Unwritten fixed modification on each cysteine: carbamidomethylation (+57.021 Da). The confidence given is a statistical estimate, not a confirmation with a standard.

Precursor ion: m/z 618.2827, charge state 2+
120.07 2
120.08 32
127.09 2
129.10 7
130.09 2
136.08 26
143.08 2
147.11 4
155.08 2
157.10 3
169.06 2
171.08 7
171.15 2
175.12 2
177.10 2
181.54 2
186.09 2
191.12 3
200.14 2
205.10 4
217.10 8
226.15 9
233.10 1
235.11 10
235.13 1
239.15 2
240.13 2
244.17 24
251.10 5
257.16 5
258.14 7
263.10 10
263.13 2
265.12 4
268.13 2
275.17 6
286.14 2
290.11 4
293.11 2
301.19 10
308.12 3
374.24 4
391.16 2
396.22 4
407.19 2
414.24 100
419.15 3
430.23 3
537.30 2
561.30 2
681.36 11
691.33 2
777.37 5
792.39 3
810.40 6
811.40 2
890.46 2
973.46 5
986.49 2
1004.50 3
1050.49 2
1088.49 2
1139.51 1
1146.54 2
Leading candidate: FDYEGSYVQK, secure, 99%
Mods: none
Intensity explained: 38%
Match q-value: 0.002
Taxon: Mus musculus
Measured neutral mass: 1234.551 Da
Specificity: one end was not made by the enzyme
Peak labels:
- Imm-F, 120.08
- Imm-Y, 136.08
- y6, 681.36
- b2, 263.10
- a2, 235.11
- y2-NH3, 258.14
- y1-H2O, 129.10
- y7, 810.40
- y2, 275.17
- y2-H2O, 257.16
- y8, 973.46
- internal GSY-H2O, 290.11
- y3, 374.24
- y1, 147.11
- internal GSY, 308.12
- y7-H2O, 792.39
- y4, 537.30
- y9, 1088.49
- y1-NH3, 130.09
- internal GSYV, 407.19

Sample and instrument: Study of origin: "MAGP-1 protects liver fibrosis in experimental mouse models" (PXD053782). This one is from Mus musculus. Sample details: material: liver extracellular matrix scaffold; genotype: wild type (Mfap2+/+ littermate); treatment: carbon tetrachloride (CCl4) injection; time: 8 weeks of CCl4; extract: decellularized insoluble matrix, in-solution digest. Enzyme used for proteolysis: trypsin. Fragmentation: HCD; instrument: LTQ Orbitrap Elite.